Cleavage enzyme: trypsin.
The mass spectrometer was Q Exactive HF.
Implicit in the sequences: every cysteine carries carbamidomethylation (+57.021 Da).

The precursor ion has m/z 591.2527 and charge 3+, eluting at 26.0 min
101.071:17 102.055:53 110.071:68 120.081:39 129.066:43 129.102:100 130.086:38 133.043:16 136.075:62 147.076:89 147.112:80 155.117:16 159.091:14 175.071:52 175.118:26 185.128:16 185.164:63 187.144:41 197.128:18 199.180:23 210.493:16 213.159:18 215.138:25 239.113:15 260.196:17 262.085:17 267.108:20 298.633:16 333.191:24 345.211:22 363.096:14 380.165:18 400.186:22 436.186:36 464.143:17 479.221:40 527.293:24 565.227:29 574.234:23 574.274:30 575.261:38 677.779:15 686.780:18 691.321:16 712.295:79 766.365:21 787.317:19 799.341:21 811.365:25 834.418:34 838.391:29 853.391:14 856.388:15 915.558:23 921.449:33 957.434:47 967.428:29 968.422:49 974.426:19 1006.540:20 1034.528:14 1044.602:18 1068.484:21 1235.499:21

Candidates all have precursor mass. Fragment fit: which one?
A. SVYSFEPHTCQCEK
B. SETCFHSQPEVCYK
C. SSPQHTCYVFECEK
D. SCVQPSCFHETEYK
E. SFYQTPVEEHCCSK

The answer is C, SSPQHTCYVFECEK. Series b and y, matched ions: 2 for A, 2 for B, 11 for C, 1 for D and 1 for E.

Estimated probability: 99%
Marked peaks: 101.07 [imm. Q]; 102.06 [imm. E]; 110.07 [imm. H]; 120.08 [imm. F]; 129.10 [y1-H2O]; 130.09 [y1-NH3]; 133.04 [imm. C(cam)]; 136.08 [imm. Y]; 147.08 [a2]; 147.11 [y1]; 175.07 [b2]; 400.19 [b4]; 436.19 [y3]; 565.23 [y4]; 677.78 [y10-H2O^2]; 686.78 [y10^2]; 712.30 [y5]; 787.32 [int. PQHTCY]; 799.34 [y12^2]; 811.37 [y6]; 974.43 [y7]; 1235.50 [y9]